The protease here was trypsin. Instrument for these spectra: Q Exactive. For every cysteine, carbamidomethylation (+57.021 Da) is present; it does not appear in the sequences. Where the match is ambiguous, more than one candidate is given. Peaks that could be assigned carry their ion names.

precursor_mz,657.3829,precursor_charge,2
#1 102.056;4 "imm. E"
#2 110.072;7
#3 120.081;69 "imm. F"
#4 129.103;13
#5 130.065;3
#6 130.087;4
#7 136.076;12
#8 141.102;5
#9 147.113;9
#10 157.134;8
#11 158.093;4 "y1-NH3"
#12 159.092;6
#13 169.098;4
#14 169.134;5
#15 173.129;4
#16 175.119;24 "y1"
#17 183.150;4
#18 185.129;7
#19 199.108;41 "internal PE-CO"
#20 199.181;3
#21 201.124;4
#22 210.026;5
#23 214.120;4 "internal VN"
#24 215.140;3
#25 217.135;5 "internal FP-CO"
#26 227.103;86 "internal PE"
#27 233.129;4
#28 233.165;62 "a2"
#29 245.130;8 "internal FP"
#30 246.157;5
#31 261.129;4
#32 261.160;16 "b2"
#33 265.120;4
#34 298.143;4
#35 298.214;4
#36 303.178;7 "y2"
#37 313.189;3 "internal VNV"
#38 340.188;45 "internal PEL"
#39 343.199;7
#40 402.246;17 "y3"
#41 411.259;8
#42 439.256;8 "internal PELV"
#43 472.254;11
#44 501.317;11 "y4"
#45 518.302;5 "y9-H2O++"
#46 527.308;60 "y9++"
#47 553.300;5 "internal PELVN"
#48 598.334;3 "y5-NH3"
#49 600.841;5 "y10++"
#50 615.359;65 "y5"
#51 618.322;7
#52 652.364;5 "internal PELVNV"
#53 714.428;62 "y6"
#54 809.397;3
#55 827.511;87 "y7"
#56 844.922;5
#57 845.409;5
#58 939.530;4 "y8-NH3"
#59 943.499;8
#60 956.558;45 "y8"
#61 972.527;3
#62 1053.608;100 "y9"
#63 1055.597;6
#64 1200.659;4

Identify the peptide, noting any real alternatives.
IFPELVNVVQR
Probability: 99%

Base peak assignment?
At m/z 1053.608: y9, corresponding to the last 9 residues (PELVNVVQR), charge 1+.

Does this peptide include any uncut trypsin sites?
None.